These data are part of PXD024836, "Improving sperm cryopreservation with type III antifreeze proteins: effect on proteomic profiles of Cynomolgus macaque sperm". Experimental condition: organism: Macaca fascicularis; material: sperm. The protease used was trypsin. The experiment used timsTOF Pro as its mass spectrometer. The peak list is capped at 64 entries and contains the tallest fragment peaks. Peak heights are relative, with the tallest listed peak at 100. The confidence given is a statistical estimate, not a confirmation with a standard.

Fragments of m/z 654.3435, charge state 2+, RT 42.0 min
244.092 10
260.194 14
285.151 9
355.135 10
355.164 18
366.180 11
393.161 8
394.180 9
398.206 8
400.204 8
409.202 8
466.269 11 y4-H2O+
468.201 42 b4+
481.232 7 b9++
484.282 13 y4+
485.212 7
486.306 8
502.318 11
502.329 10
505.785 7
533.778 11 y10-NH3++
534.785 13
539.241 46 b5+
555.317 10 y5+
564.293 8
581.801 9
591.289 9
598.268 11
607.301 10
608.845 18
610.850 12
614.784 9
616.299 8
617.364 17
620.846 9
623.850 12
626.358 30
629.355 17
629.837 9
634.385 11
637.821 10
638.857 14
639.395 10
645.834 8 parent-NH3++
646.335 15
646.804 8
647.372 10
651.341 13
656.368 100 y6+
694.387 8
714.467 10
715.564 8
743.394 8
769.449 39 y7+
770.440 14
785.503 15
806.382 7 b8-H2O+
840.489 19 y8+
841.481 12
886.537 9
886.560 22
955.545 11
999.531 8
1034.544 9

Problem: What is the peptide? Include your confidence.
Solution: {"(-17.03)-QLENALTAHLSK": "high"}